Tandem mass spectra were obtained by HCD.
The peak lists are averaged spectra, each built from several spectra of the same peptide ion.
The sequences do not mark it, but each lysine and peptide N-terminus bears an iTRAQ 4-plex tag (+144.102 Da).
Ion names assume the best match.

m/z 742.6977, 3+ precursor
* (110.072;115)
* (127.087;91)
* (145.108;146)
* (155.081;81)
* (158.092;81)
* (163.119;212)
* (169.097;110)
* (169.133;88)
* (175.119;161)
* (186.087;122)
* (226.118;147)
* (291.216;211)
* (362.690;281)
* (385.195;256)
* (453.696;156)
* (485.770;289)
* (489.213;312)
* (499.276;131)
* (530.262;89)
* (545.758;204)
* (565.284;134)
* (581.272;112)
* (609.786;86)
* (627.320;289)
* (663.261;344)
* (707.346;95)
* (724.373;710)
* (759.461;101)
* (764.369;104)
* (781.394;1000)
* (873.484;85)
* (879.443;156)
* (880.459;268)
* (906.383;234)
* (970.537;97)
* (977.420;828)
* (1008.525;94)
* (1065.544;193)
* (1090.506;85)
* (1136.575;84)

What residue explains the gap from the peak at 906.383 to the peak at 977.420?
The spacing comes out at 71.037. That corresponds to alanine (A), residue mass 71.037.

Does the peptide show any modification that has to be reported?
Yes. Present: phosphorylation on S3.

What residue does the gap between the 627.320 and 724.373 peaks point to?
Spacing 97.053 -> proline (P), residue mass 97.053.

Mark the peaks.
mz,ion
175.119,y1 +R
530.262,y6
627.320,y7 +P
724.373,y8 +P
362.690,y8(2+)
781.394,y9 +G
880.459,y10 +V
1008.525,y12 +GA
1065.544,y13 +G
1136.575,y14 +A
906.383,b8
977.420,b9 +A
1090.506,b10 +L
158.092,y1-NH3
707.346,y8-NH3
764.369,y9-NH3
385.195,b3-H3PO4
663.261,b5-H2O
879.443,b9-H3PO4
127.087,int(GP-CO)
155.081,int(GP)
169.097,int(PA)
186.087,int(AGG)
226.118,int(PAG)
145.108,cleaved tag

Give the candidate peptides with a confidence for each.
#1 NGS[+79.9663]PTPAGALAGGAVGPPGGPGSR, probability 95%

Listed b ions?
b8, b9 and b10.

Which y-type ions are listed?
y1, y6, y7, y8, y9, y10, y12, y13 and y14.

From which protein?
Protein FAM117B (Fam117b, Q3U3E2), residues 8 to 31.